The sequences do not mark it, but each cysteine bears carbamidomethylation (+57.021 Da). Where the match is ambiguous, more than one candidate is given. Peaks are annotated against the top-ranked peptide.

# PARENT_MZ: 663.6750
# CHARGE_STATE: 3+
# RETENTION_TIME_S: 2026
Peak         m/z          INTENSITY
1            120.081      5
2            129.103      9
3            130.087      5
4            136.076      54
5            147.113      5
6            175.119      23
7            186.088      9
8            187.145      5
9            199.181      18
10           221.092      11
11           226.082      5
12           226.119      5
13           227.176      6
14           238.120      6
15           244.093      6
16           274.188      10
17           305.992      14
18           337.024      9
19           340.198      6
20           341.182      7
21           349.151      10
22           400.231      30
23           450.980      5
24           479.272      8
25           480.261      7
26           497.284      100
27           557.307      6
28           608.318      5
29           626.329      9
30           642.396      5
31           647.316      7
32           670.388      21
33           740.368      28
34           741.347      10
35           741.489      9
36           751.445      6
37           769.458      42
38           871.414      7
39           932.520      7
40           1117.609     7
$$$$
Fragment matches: y1 at 175.119 | y4 at 400.231 | y5 at 497.284 | y6 at 626.329 | y7 at 740.368 | y8 at 871.414 | y5-NH3 at 480.261 | y6-H2O at 608.318 | internal GQ at 186.088 | internal YG at 221.092 | internal NE-H2O at 226.082 | internal PGA at 226.119 | internal NE at 244.093 | internal YGQ at 349.151 | immonium Y at 136.076
Leading candidate: ATSKVALVYGQMNEPPGAR (probable)
Chemical formula: C86H141N25O27S | Precursor error: -5.9 ppm | Source protein: ATP synthase F(1) complex subunit beta, mitochondrial (ATP5F1B, P06576) | Residues: 261-279 | Order taken from the database: A1-Q11, P16-A18

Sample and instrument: Derived from Homo sapiens. Fragment ions were generated by HCD.